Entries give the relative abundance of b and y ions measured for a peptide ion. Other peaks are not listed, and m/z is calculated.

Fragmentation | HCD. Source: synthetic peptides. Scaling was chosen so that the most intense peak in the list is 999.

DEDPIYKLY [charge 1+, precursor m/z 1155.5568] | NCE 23
[360.104,20] "b3"
[423.260,240] "y3"
[457.157,90] "b4"
[570.241,230] "b5"
[586.324,220] "y4"
[733.304,529] "b6"
[796.460,719] "y6"
[861.399,170] "b7"
[911.487,110] "y7"
[974.483,999] "b8"
[1040.530,80] "y8"

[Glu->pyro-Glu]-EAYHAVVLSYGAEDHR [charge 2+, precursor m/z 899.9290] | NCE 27
[175.119,110] "y1"
[312.178,999] "y2"
[427.205,60] "y3"
[483.199,500] "b4"
[554.236,659] "b5"
[556.247,40] "y4"
[653.304,849] "b6"
[684.306,140] "y6"
[727.363,160] "y13 2+"
[752.373,529] "b7"
[847.369,150] "y7"
[865.457,260] "b8"
[934.401,500] "y8"
[952.489,80] "b9"
[1047.485,599] "y9"
[1146.554,649] "y10"
[1245.622,450] "y11"
[1316.659,310] "y12"
[1487.680,240] "b14"

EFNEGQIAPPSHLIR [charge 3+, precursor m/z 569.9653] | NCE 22
[175.119,10] "y1"
[277.118,50] "b2"
[361.719,30] "y6 2+"
[391.161,20] "b3"
[410.245,999] "y7 2+"
[445.764,500] "y8 2+"
[502.306,160] "y9 2+"
[520.204,20] "b4"
[566.335,60] "y10 2+"
[594.846,390] "y11 2+"
[659.367,100] "y12 2+"
[705.284,40] "b6"
[716.389,240] "y13 2+"
[722.431,90] "y6"
[789.923,20] "y14 2+"
[818.368,40] "b7"
[819.484,270] "y7"
[889.405,20] "b8"
[890.521,50] "y8"
[1003.605,10] "y9"

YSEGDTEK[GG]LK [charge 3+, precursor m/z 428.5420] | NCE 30
[147.113,490] "y1"
[251.103,360] "b2"
[251.671,20] "y3 2+"
[260.197,599] "y2"
[366.716,70] "y5 2+"
[380.145,40] "b3"
[424.230,50] "y6 2+"
[437.167,60] "b4"
[452.740,30] "y7 2+"
[502.335,999] "y3"
[517.262,10] "y8 2+"
[552.194,160] "b5"
[560.778,30] "y9 2+"
[631.377,410] "y4"
[653.241,60] "b6"
[732.425,210] "y5"
[782.284,20] "b7"
[847.452,250] "y6"
[904.473,440] "y7"

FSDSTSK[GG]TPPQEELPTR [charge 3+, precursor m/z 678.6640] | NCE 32
[175.119,70] "y1"
[235.108,120] "b2"
[350.135,60] "b3"
[373.219,220] "y3"
[437.167,30] "b4"
[485.254,210] "y8 2+"
[486.303,150] "y4"
[533.780,999] "y9 2+"
[615.346,160] "y5"
[744.389,280] "y6"
[867.384,30] "b7"
[872.447,180] "y7"
[900.442,30] "y15 2+"
[968.432,110] "b8"
[969.500,519] "y8"
[1066.553,709] "y9"
[1167.600,100] "y10"

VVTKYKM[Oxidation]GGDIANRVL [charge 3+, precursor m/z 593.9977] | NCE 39
[132.102,40] "y1"
[199.144,430] "b2"
[300.192,40] "b3"
[387.271,80] "y3"
[428.287,20] "b4"
[501.314,350] "y4"
[548.279,20] "b10 2+"
[572.352,999] "y5"
[591.350,50] "b5"
[595.322,130] "y11 2+"
[676.853,110] "y12 2+"
[685.436,619] "y6"
[740.901,90] "y13 2+"
[791.424,140] "y14 2+"
[800.462,160] "y7"
[857.484,160] "y8"
[914.505,719] "y9"
[980.523,40] "b9"
[1061.541,190] "y10"
[1189.636,60] "y11"
[1352.699,40] "y12"